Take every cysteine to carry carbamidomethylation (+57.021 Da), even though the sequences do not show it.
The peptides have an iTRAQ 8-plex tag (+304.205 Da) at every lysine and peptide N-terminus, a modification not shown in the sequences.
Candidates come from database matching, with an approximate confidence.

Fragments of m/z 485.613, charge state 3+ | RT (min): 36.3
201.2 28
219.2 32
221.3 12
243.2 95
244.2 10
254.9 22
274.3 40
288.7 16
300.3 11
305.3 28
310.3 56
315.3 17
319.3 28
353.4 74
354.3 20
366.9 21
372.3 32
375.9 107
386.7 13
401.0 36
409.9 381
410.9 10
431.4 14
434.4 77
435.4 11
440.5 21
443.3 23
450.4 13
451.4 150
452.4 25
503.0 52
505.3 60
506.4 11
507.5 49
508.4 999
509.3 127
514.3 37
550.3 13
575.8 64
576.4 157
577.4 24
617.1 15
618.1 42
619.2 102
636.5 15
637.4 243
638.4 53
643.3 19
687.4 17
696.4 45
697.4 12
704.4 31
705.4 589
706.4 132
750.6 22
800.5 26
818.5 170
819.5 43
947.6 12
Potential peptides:
1. EAAELEGK: 99%
Modifications: only the fixed ones
Monoisotopic mass: 1453.8238 Da
Share of listed intensity explained: 75%
Bonds covered: 6 of 7
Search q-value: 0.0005
Source protein: Apoptotic chromatin condensation inducer 1 (Acin1, A0A8I5Y5F2)
Precursor neutral mass: 1453.817 Da
Fragment assignments: 451.4: y1, 508.4: y2, 254.9: y2++, 637.4: y3, 319.3: y3++, 750.6: y4, 375.9: y4++, 440.5: y5++, 505.3: b2, 576.4: b3, 705.4: b4, 353.4: b4++, 818.5: b5, 409.9: b5++, 800.5: b5-H2O, 452.4: y1 M+1, 506.4: b2 M+1, 509.3: y2 M+1, 577.4: b3 M+1, 638.4: y3 M+1, 706.4: b4 M+1, 819.5: b5 M+1

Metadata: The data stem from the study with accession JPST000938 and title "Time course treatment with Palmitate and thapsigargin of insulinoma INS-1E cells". Sample species: Rattus rattus. Conditions of this sample: material: INS-1E insulinoma cells; strain: INS-1E. The peptides result from digestion with trypsin. The spectra come from LTQ Orbitrap Velos, and fragmentation was by CID. Fragment masses are of low resolution, good to about 0.5 m/z.